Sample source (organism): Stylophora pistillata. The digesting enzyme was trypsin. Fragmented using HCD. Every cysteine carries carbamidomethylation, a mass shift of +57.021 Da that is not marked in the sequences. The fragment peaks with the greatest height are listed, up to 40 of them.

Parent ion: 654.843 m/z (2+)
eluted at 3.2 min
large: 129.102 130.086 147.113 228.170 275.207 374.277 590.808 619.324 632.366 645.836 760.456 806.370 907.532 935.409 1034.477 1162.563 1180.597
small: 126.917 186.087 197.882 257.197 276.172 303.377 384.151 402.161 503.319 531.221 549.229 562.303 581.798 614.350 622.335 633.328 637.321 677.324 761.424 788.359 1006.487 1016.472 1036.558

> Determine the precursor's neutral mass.
1307.671 Da, i.e. (m/z − 1.00728) × 2.

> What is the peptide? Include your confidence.
AGGSEFKEEVKK (prob. 0.99)

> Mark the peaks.
129.102 (y1-18), 130.086 (y1-17), 147.113 (y1), 186.087 (b3), 228.170 (int(VK)), 257.197 (y2-18), 275.207 (y2), 276.172 (int(FK)), 374.277 (y3), 384.151 (b5-18), 402.161 (b5), 503.319 (y4), 531.221 (b6-18), 549.229 (b6), 562.303 (y9(2+)), 590.808 (y10(2+)), 614.350 (y5-18), 619.324 (y11(2+)), 632.366 (y5), 645.836 (parent-18(2+)), 677.324 (b7), 760.456 (y6), 788.359 (b8-18), 806.370 (b8), 907.532 (y7), 935.409 (b9), 1006.487 (a10), 1016.472 (b10-18), 1034.477 (b10), 1036.558 (y8), 1162.563 (b11)

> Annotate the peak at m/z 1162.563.
The signal at m/z 1162.563 corresponds to b11, namely the first 11 residues (AGGSEFKEEVK), charge 1+.

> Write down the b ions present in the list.
b3, b5, b6, b7, b8, b9, b10 and b11.